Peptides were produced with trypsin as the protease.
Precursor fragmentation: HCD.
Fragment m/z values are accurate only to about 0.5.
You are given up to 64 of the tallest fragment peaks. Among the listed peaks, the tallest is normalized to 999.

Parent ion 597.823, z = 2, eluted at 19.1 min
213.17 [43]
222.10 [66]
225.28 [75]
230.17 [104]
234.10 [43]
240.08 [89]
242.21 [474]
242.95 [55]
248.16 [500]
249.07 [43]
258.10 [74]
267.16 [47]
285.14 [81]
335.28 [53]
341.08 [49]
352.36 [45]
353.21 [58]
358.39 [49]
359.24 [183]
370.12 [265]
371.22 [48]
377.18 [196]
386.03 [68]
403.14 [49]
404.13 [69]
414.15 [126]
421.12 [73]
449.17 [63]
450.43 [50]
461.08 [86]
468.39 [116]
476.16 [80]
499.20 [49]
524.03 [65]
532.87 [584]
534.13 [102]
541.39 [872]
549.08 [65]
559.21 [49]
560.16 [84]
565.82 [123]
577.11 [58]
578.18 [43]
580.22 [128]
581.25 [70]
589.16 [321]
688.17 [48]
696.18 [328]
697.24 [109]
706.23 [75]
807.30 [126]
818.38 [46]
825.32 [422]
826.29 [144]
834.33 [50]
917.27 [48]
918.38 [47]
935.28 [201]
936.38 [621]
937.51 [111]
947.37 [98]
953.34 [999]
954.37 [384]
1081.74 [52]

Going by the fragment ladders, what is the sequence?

Since the precursor at m/z 597.823 has charge 2+, its neutral mass is 1193.631 Da.

y ions in order from the C-terminus, measured from water plus a proton (19.018):
y2 248.16: +229.14 = a gap that fits D + N, or K/Q + T (order open)
y3 377.18: +129.02 = E
y4 476.16: +98.98 = V
y5 532.87: +56.71 = G
y6 696.18: +163.31 = Y
y7 825.32: +129.14 = E
y8 953.34: +128.02 = K/Q
Remainder from the last y ion to MH+: 241.30 = a gap that fits K/Q + L/I (order open)

b ladder, starting at 1.007 for a proton, read from the N-terminus:
b2 242.21: +241.20 = a gap that fits K/Q + L/I (order open)
b3 370.12: +127.91 = K/Q
b4 499.20: +129.08 = E
b(n) 818.38: +319.18 = a gap that fits R + Y (order open)
b(n) 947.37: +128.99 = E
How far from the last b ion to MH+ minus water? 229.26 = a gap that fits D + N, or K/Q + T (order open)

Reading, N- to C-terminus: [241.20 Da](K/Q)EYGVE[229.14 Da] (unresolved stretches are given as masses).

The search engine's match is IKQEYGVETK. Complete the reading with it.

241.20: IK, 241.179 by calculation
229.14: TK, 229.143 by calculation
The peptide's calculated mass is 1193.629 Da.

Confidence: 0.99
Assignments: 242.21 (b2), 248.16 (y2), 267.16 (y5^2+), 353.21 (b3-17), 370.12 (b3), 371.22 (b3 isotope), 377.18 (y3), 468.39 (y8-18^2+), 476.16 (y4), 499.20 (b4), 532.87 (y5), 541.39 (y9^2+), 696.18 (y6), 697.24 (y6 isotope), 807.30 (y7-18), 818.38 (b7), 825.32 (y7), 826.29 (y7 isotope), 935.28 (y8-18), 947.37 (b8), 953.34 (y8), 954.37 (y8 isotope)